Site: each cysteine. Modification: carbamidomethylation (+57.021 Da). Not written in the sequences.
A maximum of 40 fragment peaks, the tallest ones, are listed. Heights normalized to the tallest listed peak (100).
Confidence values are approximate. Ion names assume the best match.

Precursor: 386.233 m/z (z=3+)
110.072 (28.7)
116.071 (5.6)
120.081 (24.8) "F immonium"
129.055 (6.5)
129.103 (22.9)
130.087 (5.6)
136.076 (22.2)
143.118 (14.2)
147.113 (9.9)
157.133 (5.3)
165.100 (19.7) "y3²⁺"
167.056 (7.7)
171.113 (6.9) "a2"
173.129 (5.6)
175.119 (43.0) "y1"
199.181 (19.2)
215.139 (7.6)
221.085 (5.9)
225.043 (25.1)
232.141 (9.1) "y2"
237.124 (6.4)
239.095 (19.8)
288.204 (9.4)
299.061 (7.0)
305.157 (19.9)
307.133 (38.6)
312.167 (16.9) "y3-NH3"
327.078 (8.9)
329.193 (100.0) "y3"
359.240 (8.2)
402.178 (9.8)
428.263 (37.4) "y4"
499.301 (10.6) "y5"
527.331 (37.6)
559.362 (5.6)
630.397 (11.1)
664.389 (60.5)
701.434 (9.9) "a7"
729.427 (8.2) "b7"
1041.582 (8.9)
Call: PTKLFAAVPGR, probability 99%
Modifications: none | Elemental formula: C54H89N15O13 | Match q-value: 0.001 | Protein match: Acetyl-CoA carboxylase, putative (Tb08.10K10.720, Q57YR7) | Peptide ends: one end was not made by the enzyme | Stretches of unproven order: P1-A6

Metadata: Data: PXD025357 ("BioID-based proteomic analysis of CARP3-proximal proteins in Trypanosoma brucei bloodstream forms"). The sample originates from Trypanosoma brucei. Conditions of this sample: material: cells; time: bloodstream form. The digest was prepared with trypsin. The mass spectrometer used for acquisition was Q Exactive. Peaks come from MaxQuant's processed lists, in which most multiply charged fragments are given as 1+.